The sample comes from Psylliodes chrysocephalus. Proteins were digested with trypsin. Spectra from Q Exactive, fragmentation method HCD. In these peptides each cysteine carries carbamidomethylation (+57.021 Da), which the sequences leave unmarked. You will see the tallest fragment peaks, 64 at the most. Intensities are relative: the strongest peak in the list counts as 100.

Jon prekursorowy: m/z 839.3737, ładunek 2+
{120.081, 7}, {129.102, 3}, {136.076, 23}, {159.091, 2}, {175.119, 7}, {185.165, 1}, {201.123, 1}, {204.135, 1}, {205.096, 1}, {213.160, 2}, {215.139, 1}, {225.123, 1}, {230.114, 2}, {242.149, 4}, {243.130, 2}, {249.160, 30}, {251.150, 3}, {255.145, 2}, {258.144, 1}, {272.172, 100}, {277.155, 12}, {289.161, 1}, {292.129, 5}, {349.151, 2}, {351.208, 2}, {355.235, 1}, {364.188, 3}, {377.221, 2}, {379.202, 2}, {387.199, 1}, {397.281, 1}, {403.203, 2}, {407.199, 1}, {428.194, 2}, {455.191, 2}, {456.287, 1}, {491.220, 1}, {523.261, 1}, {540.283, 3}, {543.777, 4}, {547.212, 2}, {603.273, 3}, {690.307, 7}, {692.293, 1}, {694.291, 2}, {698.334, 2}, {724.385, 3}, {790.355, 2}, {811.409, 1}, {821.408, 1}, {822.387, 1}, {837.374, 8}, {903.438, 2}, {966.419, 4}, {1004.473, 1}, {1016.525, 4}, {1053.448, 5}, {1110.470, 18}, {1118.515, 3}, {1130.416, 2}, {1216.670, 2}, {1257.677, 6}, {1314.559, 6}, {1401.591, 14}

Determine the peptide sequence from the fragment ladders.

For precursor m/z 839.3737 and charge 2+: neutral mass 1676.733 Da.

y series, reading in from the C-terminus, initial value water plus a proton (19.018):
y1 175.119: +156.101 = R
y2 272.172: +97.053 = P
y3 387.199: +115.027 = D
y5 603.273: +216.074 = a gap that could be D + T, or E + S
y6 690.307: +87.034 = S
y7 837.374: +147.067 = F
y8 966.419: +129.045 = E
y9 1053.448: +87.029 = S
y10 1110.470: +57.022 = G
y12 1314.559: +204.089 = a gap that could be F + G
y13 1401.591: +87.032 = S
Step from the final y ion to the whole peptide (MH+): 276.15 = a gap that could be L/I + Y

Take a proton (1.007) as the start and read the b series from the N-terminus:
b2 277.155: +276.148 = a gap that could be L/I + Y
b3 364.188: +87.033 = S

Combined: <276.148>S<204.089>GSEFS<216.074>DPR. These steps give only the mass of each gap.

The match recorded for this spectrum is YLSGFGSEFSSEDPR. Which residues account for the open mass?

YL accounts for the 276.148 gap (calc. 276.147).
GF accounts for the 204.089 gap (calc. 204.090).
SE accounts for the 216.074 gap (calc. 216.075).
The whole peptide comes to 1676.732 Da, against 1676.733 measured.

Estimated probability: 0.99
What each peak is: 120.081 imm. F, 136.076 imm. Y, 175.119 y1, 201.123 int. LS, 205.096 int. GF, 249.160 a2, 255.145 y2-NH3, 258.144 int. LSG, 272.172 y2, 277.155 b2, 292.129 int. SGF, 349.151 int. SGFG, 364.188 b3, 387.199 y3, 603.273 y5, 690.307 y6, 692.293 y13-H2O++, 837.374 y7, 966.419 y8, 1053.448 y9, 1110.470 y10, 1314.559 y12, 1401.591 y13